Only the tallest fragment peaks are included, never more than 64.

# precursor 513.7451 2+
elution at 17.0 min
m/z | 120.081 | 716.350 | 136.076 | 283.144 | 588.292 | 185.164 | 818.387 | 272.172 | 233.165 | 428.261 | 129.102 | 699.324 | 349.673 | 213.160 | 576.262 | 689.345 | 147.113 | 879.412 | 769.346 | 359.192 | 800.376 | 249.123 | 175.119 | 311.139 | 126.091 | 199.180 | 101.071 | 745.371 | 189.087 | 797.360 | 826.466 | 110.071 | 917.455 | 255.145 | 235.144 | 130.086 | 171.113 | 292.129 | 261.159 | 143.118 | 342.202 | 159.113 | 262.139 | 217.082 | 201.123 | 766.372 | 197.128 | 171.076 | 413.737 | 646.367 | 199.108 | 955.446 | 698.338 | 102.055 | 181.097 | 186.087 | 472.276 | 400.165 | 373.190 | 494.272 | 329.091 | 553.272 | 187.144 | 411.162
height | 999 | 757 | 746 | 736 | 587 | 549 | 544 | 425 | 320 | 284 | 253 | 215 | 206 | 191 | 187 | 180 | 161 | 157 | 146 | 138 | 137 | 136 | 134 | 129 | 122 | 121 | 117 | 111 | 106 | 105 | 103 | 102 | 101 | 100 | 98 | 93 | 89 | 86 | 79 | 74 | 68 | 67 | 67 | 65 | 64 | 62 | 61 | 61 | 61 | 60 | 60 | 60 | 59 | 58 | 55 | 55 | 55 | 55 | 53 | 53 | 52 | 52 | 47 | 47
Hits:
1) FYQC[+57.0215]GVPR (0.99)
Chemical formula: C46H67N13O12S | Precursor error: +0.4 ppm | Backbone bonds with an ion: 6 of 7 | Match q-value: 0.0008
Peak assignments: 175.119 -> y1; 272.172 -> y2; 428.261 -> y4; 588.292 -> y5; 716.350 -> y6; 879.412 -> y7; 311.139 -> b2; 255.145 -> y2-17; 699.324 -> y6-17; 283.144 -> a2; 197.128 -> int. VP; 292.129 -> int. YQ; 101.071 -> immonium Q; 120.081 -> immonium F; 136.076 -> immonium Y

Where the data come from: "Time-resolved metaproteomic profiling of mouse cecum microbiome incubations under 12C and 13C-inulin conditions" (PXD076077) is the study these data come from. Digest: trypsin. The instrument in this experiment was Orbitrap Fusion; ions were fragmented by HCD.